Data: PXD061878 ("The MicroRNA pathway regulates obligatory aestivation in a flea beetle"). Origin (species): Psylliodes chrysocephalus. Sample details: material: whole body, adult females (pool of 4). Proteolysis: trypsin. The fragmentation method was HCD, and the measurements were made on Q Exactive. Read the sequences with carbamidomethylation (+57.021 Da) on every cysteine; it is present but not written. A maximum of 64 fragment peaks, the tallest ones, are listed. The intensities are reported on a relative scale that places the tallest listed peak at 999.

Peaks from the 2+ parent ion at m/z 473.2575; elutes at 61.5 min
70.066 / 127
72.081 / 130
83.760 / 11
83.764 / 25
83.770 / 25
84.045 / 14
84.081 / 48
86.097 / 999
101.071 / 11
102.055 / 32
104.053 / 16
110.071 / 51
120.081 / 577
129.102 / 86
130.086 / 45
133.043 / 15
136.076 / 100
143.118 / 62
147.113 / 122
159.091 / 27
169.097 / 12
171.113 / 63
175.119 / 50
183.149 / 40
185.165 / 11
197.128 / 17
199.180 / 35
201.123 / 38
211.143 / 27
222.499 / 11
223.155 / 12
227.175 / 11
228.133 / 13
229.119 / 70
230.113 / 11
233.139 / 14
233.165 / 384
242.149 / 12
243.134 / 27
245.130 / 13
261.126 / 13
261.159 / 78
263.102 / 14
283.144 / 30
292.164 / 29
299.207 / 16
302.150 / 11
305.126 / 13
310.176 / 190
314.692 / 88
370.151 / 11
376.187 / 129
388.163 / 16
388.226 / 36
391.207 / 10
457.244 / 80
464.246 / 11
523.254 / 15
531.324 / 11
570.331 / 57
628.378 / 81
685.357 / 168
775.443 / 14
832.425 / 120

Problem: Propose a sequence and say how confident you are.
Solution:
- LFDLFYK (prob. 99%)

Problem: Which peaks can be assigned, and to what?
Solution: y1 +K (147.113), y2 +Y (310.176), y3 +F (457.244), y4 +L (570.331), y5 +D (685.357), y6 +F (832.425), b2 +LF (261.159), b3 +D (376.187), y1-H2O (129.102), y1-NH3 (130.086), y2-H2O (292.164), a2 (233.165), DL-CO internal (201.123), DL internal (229.119), FD internal (263.102), FDLF internal (523.254), immonium K-NH3 (84.081), immonium L/I (86.097), immonium F (120.081), immonium Y (136.076)